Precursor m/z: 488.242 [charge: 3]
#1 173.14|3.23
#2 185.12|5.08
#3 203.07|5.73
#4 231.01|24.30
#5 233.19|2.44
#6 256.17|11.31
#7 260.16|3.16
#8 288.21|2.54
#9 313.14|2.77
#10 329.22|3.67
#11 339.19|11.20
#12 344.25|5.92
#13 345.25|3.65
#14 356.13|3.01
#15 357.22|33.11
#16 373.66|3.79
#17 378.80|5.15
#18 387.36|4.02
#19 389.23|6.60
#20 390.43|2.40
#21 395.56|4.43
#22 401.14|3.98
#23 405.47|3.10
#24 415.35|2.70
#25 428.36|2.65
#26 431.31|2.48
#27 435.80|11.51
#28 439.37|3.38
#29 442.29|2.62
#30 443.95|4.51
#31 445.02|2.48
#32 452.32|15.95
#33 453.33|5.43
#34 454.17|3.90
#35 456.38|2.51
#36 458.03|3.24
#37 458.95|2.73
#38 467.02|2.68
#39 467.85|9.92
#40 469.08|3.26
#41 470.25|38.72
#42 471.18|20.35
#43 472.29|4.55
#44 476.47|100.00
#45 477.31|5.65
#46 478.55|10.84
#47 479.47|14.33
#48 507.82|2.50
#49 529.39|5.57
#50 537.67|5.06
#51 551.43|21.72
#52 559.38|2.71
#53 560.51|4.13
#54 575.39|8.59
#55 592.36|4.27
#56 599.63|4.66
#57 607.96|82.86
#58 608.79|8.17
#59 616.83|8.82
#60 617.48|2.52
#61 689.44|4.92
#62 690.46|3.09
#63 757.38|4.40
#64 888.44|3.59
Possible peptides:
  TEISQGGTNVSGGQK [99%]
Explained intensity: 48%; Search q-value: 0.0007; Order not shown by the fragments: T1-E2, G6-T8, G12-K15
Fragment annotation: 389.23: y4; 476.47: y5; 575.39: y6; 689.44: y7; 560.51: y12 2+; 616.83: y13 2+; 231.01: b2; 344.25: b3; 431.31: b4; 559.38: b5; 888.44: b9; 551.43: y12-H2O 2+; 607.96: y13-H2O 2+; 435.80: b9-H2O 2+; 477.31: y5 isotope

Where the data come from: In terms of species, the sample is from Clostridioides difficile 050-P50-2011. The peptides result from digestion with trypsin. Spectra were recorded on LTQ Orbitrap Elite using CID fragmentation. Fragment tolerance: 0.5 m/z.